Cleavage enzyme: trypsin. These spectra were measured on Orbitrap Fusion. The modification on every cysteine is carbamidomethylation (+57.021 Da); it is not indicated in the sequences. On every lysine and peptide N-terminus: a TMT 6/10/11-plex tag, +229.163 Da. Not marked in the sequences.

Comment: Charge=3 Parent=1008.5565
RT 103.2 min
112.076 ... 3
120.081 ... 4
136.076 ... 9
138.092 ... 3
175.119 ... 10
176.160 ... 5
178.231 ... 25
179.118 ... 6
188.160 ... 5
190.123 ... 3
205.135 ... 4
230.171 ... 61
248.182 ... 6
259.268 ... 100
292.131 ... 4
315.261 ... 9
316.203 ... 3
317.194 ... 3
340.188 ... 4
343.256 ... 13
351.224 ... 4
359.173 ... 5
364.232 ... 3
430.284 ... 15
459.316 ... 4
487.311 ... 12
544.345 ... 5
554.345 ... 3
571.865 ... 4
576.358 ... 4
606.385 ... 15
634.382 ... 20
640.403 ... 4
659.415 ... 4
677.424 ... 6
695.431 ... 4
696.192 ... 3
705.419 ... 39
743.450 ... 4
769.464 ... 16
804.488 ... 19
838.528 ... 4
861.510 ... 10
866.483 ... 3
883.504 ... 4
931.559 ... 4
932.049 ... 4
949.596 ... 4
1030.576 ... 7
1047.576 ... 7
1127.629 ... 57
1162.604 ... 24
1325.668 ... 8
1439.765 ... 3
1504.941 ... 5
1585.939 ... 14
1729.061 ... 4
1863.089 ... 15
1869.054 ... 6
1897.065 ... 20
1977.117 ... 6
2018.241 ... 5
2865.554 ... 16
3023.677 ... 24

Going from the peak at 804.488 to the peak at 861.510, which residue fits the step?
That is a gap of 57.022, so it matches glycine (G) (residue mass 57.021).

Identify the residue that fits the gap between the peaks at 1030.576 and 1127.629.
Subtraction gives 97.053, which matches the residue mass of proline (P) (97.053).

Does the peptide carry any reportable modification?
No, nothing to report.

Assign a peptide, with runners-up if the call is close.
LSGFAVGADDYITKPFNPLELAAR
P(correct): 0.99
Other contenders: none

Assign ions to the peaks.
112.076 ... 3 unassigned
120.081 ... 4 F immonium
136.076 ... 9 Y immonium
138.092 ... 3 unassigned
175.119 ... 10 y1
176.160 ... 5 unassigned
178.231 ... 25 unassigned
179.118 ... 6 unassigned
188.160 ... 5 unassigned
190.123 ... 3 unassigned
205.135 ... 4 unassigned
230.171 ... 61 tag ion
248.182 ... 6 unassigned
259.268 ... 100 unassigned
292.131 ... 4 internal SGF
315.261 ... 9 a1
316.203 ... 3 unassigned
317.194 ... 3 y3
340.188 ... 4 internal PLE
343.256 ... 13 b1
351.224 ... 4 unassigned
359.173 ... 5 internal PFN
364.232 ... 3 unassigned
430.284 ... 15 unassigned
459.316 ... 4 a3
487.311 ... 12 b3
544.345 ... 5 unassigned
554.345 ... 3 unassigned
571.865 ... 4 unassigned
576.358 ... 4 unassigned
606.385 ... 15 a4
634.382 ... 20 b4
640.403 ... 4 unassigned
659.415 ... 4 unassigned
677.424 ... 6 a5
695.431 ... 4 unassigned
696.192 ... 3 unassigned
705.419 ... 39 b5
743.450 ... 4 unassigned
769.464 ... 16 y7
804.488 ... 19 b6
838.528 ... 4 unassigned
861.510 ... 10 b7
866.483 ... 3 y8-NH3
883.504 ... 4 y8
931.559 ... 4 unassigned
932.049 ... 4 unassigned
949.596 ... 4 unassigned
1030.576 ... 7 y9
1047.576 ... 7 b9
1127.629 ... 57 y10
1162.604 ... 24 b10
1325.668 ... 8 b11
1439.765 ... 3 unassigned
1504.941 ... 5 unassigned
1585.939 ... 14 y12
1729.061 ... 4 unassigned
1863.089 ... 15 unassigned
1869.054 ... 6 unassigned
1897.065 ... 20 b14
1977.117 ... 6 y15
2018.241 ... 5 unassigned
2865.554 ... 16 unassigned
3023.677 ... 24 prec

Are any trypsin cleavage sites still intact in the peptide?
It has none.

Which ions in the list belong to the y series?
y1, y3, y7, y8, y9, y10, y12 and y15.

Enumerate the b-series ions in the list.
b1, b3, b4, b5, b6, b7, b9, b10, b11 and b14.

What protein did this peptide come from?
Transcriptional regulatory protein YvrH (yvrH, P94504), residues 91 to 114.